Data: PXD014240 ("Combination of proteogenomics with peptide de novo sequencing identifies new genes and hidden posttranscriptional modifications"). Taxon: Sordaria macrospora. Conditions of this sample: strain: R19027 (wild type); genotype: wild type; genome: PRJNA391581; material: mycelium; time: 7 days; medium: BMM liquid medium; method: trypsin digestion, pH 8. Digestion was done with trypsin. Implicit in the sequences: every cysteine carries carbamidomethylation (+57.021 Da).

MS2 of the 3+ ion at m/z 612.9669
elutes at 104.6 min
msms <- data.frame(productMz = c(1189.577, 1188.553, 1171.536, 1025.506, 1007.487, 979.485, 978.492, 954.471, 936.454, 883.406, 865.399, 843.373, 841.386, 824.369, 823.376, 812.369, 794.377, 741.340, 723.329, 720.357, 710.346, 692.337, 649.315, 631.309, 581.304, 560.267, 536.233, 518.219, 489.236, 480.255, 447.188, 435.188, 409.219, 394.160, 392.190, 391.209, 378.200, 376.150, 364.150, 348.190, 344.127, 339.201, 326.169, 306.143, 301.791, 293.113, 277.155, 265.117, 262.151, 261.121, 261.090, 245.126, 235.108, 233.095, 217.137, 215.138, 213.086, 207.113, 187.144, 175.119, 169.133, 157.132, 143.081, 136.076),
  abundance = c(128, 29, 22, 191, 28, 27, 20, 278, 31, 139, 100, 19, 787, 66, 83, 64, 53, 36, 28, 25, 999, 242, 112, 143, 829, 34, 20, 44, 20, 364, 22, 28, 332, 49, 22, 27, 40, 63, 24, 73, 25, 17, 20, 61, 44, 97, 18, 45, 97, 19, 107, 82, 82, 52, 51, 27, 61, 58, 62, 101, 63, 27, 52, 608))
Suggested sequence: AAYETLYALMETAFSR, probability 0.99
Calculated monoisotopic mass: 1835.8764 Da
Precursor error: +1.4 ppm
Share of listed intensity explained: 87%
Bond coverage: 14 of 15
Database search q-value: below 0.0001
Protein: TATA-binding protein interacting (TIP20) domain-containing protein (SMACR_07972, A0A8S8ZMD9)
Precursor neutral mass: 1835.879 Da
Fragment annotation: 710.35 (y_6+), 581.30 (y_5+), 841.39 (y_7+), 136.08 (immonium Y), 480.26 (y_4+), 409.22 (y_3+), 954.47 (y_8+), 692.34 (y_6-H2O+), 1025.51 (y_9+), 631.31 (b_6-H2O+), 649.32 (b_6+), 261.09 (ME internal), 175.12 (y_1+), 865.40 (b_8-H2O+), 262.15 (y_2+), 293.11 (YE internal), 823.38 (y_7-H2O+), 235.11 (AY internal), 245.13 (y_2-NH3+), 348.19 (LYA internal), 376.15 (YET-H2O internal), 187.14 (TL-CO internal), 306.14 (b_3+), 207.11 (AY-CO internal), 794.38 (b_7-H2O+), 233.10 (ME-CO internal), 143.08 (b_2+), 394.16 (YET internal), 265.12 (YE-CO internal), 518.22 (b_5-H2O+), 378.20 (TLY internal), 936.45 (y_8-H2O+), 435.19 (b_4+), 1007.49 (y_9-H2O+), 215.14 (TL internal), 391.21 (y_3-H2O+), 364.15 (AYE internal), 392.19 (y_3-NH3+), 1171.54 (y_10-NH3+), 536.23 (b_5+), 978.49 (b_9-H2O+), 277.16 (LY internal)